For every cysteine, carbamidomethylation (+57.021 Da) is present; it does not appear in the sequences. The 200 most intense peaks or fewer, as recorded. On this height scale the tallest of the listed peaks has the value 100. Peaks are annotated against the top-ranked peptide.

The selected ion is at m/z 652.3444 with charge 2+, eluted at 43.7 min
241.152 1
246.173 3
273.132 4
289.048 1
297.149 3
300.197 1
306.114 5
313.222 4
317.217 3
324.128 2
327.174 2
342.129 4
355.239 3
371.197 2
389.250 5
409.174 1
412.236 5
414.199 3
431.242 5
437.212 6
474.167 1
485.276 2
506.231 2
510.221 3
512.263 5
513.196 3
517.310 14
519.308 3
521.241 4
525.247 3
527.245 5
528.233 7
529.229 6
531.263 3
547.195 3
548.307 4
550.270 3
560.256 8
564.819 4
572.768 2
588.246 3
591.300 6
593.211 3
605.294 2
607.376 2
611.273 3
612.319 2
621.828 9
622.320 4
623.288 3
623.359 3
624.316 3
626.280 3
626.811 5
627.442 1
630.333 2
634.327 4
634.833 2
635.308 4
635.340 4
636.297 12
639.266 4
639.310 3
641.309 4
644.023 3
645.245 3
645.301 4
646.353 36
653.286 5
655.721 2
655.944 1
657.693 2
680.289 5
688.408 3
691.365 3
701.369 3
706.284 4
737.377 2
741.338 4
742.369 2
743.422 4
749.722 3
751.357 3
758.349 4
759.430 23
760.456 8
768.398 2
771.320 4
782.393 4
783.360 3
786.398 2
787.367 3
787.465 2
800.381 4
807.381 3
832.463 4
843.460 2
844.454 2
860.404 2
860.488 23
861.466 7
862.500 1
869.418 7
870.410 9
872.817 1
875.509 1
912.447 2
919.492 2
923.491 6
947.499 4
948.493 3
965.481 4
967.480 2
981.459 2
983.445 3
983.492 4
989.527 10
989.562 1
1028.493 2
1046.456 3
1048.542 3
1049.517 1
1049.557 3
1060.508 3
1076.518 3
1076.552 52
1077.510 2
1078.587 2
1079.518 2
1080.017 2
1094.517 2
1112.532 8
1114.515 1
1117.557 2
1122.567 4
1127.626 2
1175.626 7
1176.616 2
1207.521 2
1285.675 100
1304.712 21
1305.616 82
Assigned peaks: y3 +TLR at 389.250, y4 +Q at 517.310, y5 +E at 646.353, y6 +L at 759.430, y7 +T at 860.488, y8 +E at 989.527, y9 +S at 1076.552, y10 +V at 1175.626, y7-NH3 at 843.460, b5-H2O at 527.245, b5-NH3 at 528.233, b6-NH3 at 641.309
Leading candidate: QVSETLEQTLR
Confidence in the match: 99%
Chemical formula: C54H94N16O21 | Monoisotopic mass: 1302.6779 Da | Precursor error: -2.8 ppm | Explained intensity: 24% | Backbone bonds with an ion: 8 of 10 | Protein match: Predicted glycosyl hydrolase, GH43/DUF377 family (SAMN05444388_103154, A0A1M5KP20) | Protein positions: 45-55 | Taxon: Flavobacterium johnsoniae
Probable second peptide in the scan: GHELSNGM(+15.99)FGIK [z=2] - y3 at 317.217, b3 at 324.128, b4 at 437.212, y8 at 869.418

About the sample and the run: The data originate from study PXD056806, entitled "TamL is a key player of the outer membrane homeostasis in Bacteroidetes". This one is from Flavobacterium johnsoniae. The digesting enzyme was trypsin. Acquisition was done on timsTOF Pro.